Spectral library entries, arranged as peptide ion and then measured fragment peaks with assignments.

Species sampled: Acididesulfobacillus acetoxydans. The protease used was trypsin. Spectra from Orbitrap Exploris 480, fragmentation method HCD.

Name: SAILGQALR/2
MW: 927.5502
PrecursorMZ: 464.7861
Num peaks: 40
102.056 11
104.053 50
110.072 10
120.082 22
129.103 100
130.087 10
131.082 12 a2
136.076 28
147.114 15
159.078 14 b2
166.087 44
175.120 21 y1
189.089 10
199.182 10
217.085 17
247.112 17
251.102 19
263.070 25
272.162 22 b3
275.209 21
276.174 41
279.100 12
298.142 10
362.140 51
422.279 38
426.135 27
497.210 36
525.204 50
544.324 86 y5
551.318 16
557.175 10
557.327 12
580.248 13
592.250 14
638.355 100
656.247 18
657.408 81 y6
737.427 43 b8-NH3
770.494 20 y7
868.466 24
Match confidence: 99%

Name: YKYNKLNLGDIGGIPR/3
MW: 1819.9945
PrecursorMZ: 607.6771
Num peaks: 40
110.072 21
120.081 26
129.103 100
136.076 37 imm. Y
175.120 9 y1
193.098 12
255.148 8 y2-NH3
257.142 9
268.110 13
272.174 8 y2
285.136 50 b4++
292.168 12 b2
398.220 17
442.279 9 y4
452.770 8
499.303 63 y5
533.805 15
601.984 10
605.314 11 b10++
612.385 26 y6
626.870 8 y12++
629.378 11
716.384 14
717.382 18
727.402 18
728.421 8
759.436 8
765.431 25 y14++
784.437 39 y8
807.477 8
816.461 45
836.950 8
897.518 14 y9
904.534 10
905.539 13
929.549 54
931.494 8
985.600 13
1011.567 19 y10
1124.651 10 y11
Match confidence: 99%